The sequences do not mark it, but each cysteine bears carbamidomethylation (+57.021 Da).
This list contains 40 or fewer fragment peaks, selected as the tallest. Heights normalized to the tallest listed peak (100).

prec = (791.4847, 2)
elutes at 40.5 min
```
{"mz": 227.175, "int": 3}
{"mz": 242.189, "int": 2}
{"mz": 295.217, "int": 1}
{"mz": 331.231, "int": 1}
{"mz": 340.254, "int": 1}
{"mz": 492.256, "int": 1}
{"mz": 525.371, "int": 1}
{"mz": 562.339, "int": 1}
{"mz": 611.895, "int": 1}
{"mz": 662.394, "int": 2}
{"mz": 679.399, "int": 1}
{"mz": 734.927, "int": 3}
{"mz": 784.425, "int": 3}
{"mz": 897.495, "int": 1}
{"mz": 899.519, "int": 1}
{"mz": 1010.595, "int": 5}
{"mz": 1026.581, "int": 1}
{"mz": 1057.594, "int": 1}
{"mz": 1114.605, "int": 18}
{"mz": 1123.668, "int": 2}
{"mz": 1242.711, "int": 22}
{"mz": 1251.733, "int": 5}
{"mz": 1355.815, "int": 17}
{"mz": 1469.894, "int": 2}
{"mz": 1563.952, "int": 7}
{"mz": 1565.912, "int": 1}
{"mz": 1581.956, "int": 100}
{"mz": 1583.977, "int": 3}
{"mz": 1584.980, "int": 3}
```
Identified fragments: 331.23 y(3)+ +AIK; 1057.59 y(9)+; 1114.61 y(10)+ +G; 1242.71 y(11)+ +K; 1355.82 y(12)+ +I; 734.93 y(13)++ +I; 227.18 b(2)+ +II; 340.25 b(3)+ +I; 525.37 b(5)+ +KG; 897.50 b(8)+ +EEN; 1010.60 b(9)+ +L; 1123.67 b(10)+ +L; 562.34 b(10)++; 1251.73 b(11)+ +Q; 1581.96 precursor+
Plausible peptides:
1. IIIKGEENLLQAIK (high)
Mods: none | Monoisotopic mass: 1580.9501 Da | Precursor error: +3.0 ppm | Intensity explained: 86% | Bond coverage: 9 of 13 | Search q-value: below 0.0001 | Order not fixed by the main ion series: E6-N8, A12-K14

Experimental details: The origin of the sample is Flavobacterium johnsoniae. The protease here was trypsin. Instrument of acquisition: timsTOF Pro.